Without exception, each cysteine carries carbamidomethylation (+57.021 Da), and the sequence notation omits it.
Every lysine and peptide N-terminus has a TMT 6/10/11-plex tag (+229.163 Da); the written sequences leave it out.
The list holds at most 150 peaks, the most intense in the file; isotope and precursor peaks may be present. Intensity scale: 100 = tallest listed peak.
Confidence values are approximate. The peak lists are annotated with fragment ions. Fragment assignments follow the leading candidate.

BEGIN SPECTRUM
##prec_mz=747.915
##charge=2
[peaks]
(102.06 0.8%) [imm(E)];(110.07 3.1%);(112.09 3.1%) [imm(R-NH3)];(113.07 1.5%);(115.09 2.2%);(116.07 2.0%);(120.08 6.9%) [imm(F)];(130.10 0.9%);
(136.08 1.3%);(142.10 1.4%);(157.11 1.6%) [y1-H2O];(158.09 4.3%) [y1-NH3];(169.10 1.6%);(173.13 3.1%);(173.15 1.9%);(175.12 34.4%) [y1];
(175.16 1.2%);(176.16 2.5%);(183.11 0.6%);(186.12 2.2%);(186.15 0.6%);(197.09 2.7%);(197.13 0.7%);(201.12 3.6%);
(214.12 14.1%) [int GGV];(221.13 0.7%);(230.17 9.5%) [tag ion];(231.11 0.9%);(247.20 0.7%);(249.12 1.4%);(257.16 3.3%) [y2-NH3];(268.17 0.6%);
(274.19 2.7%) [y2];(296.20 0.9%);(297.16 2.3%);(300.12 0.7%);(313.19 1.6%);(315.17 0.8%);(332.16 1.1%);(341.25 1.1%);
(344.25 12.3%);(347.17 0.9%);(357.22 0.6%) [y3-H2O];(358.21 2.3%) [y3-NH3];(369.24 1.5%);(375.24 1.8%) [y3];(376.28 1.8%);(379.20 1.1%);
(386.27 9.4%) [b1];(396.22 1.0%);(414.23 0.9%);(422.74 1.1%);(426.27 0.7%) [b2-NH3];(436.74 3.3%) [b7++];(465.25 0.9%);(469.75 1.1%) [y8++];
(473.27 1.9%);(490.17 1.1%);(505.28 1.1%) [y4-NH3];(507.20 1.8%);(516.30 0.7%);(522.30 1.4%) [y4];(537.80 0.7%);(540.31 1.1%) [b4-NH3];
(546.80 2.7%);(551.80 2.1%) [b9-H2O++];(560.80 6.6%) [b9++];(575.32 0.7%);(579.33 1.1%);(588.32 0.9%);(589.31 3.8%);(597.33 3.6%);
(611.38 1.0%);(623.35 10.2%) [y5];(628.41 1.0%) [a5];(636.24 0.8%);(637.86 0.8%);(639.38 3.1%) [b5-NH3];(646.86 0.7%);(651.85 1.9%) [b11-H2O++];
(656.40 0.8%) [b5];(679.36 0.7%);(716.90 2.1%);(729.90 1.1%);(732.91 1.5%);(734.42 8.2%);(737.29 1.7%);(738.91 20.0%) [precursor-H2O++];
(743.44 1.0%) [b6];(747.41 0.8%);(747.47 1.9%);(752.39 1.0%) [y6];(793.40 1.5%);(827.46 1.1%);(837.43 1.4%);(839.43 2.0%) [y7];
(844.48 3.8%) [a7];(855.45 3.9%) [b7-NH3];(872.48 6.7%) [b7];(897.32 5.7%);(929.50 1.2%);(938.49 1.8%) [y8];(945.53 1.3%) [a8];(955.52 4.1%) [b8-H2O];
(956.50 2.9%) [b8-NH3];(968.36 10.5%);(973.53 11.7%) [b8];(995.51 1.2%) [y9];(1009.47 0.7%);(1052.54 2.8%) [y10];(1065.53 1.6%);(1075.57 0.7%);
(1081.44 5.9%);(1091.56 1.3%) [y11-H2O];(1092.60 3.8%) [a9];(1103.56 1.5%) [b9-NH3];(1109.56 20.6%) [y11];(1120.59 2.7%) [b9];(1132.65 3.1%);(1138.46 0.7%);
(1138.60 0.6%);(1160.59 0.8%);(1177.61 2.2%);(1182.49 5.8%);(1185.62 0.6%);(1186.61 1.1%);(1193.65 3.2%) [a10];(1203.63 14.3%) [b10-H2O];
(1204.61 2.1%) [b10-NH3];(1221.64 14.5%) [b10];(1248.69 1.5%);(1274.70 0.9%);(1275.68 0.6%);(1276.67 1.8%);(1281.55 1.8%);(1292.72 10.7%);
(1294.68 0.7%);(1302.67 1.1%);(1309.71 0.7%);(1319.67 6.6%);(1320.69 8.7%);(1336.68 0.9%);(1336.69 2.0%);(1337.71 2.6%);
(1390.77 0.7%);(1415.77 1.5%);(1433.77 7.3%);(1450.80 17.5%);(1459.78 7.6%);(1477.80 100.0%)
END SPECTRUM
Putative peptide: RGGGVSETFTVR - 99%
Chemical formula: C61[13C]4H108N19[15N]O20; Calculated mass: 1493.8153 Da; Explained intensity: 44%; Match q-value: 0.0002; Taxon: Staphylococcus aureus; Observed mass: 1493.815 Da; Order taken from the database: none

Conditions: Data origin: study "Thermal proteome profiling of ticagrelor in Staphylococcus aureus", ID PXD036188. Source organism: Staphylococcus aureus. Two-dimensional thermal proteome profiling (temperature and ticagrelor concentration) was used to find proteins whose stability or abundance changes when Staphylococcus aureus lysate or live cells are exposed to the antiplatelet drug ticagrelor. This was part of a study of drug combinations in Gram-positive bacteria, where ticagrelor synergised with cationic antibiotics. Recorded for this sample: tmt mix: ticagrelor doses and temperatures (2D thermal proteome profiling). Digestion protease: trypsin. Run on Q Exactive.